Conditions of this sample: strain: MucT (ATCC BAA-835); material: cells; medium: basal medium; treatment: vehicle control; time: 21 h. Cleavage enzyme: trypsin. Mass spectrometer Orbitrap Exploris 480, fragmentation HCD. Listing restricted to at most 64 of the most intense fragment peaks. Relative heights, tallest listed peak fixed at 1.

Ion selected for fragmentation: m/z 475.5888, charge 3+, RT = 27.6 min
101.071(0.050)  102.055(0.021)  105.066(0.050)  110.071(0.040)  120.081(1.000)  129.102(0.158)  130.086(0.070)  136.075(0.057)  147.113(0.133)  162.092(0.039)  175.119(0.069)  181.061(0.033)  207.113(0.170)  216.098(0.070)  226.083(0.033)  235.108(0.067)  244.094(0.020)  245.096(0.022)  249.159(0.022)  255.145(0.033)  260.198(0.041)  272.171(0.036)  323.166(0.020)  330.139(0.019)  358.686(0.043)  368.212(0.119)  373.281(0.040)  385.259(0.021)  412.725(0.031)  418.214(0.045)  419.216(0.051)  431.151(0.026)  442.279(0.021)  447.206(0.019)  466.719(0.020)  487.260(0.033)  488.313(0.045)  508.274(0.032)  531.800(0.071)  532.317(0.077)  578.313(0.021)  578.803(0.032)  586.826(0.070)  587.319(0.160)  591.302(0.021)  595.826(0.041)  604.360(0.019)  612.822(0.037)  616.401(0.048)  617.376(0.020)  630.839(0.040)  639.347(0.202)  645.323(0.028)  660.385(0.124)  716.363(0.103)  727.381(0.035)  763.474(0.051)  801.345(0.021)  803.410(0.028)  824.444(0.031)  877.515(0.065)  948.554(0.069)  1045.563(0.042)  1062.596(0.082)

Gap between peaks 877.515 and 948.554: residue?
The residue mass of alanine (A) is 71.037, which matches the gap of 71.039.

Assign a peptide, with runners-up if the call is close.
FSQNANFKDLLK - near certain

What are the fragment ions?
  101.07 imm. Q
  120.08 imm. F
  129.10 y1-H2O+
  130.09 y1-NH3+
  147.11 y1+
  207.11 a2+
  216.10 internal SQ
  235.11 b2+
  260.20 y2+
  330.14 internal SQN
  373.28 y3+
  488.31 y4+
  531.80 y9++
  586.83 y10-H2O++
  587.32 y10-NH3++
  595.83 y10++
  616.40 y5+
  630.84 y11-NH3++
  639.35 y11++
  763.47 y6+
  877.52 y7+
  948.55 y8+
  1045.56 y9-NH3+
  1062.60 y9+